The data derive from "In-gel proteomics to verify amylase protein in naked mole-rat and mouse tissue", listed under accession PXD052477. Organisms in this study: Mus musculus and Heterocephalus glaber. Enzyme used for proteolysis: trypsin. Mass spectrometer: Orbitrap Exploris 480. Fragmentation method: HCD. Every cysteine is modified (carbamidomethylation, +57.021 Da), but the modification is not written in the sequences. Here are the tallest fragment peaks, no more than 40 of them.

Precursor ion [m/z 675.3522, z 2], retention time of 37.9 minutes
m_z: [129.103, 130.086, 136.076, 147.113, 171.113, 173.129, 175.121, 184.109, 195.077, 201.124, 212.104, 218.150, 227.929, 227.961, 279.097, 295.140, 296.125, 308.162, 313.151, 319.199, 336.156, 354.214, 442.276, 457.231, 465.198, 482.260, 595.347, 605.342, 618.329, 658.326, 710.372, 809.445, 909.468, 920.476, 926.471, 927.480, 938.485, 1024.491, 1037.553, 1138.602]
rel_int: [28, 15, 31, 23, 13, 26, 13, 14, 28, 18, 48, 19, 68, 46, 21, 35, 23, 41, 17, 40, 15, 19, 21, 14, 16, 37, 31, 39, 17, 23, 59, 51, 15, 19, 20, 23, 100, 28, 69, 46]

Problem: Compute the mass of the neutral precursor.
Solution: By the relation M = (m/z − 1.00728) × 2, M is 1348.690 Da.

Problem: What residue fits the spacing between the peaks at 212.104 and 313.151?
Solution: For a gap of 101.047, the match is threonine (T), with residue mass 101.048.

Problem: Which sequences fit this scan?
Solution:
#1 NPTVEVDLYTAK	confident

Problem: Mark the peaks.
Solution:
m/z 129.103: y1-H2O
m/z 130.086: y1-NH3
m/z 136.076: immonium Y
m/z 147.113: y1
m/z 184.109: a2
m/z 195.077: b2-NH3
m/z 201.124: y2-NH3
m/z 212.104: b2
m/z 218.150: y2
m/z 295.140: b3-H2O
m/z 296.125: b3-NH3
m/z 313.151: b3
m/z 319.199: y3
m/z 336.156: int(YTA)
m/z 457.231: int(EVDL)
m/z 482.260: y4
m/z 595.347: y5
m/z 618.329: y11 2+
m/z 710.372: y6
m/z 809.445: y7
m/z 920.476: y8-H2O
m/z 938.485: y8
m/z 1037.553: y9
m/z 1138.602: y10

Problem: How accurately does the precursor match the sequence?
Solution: Error in ppm: +1.8 (calculated m/z 675.3510).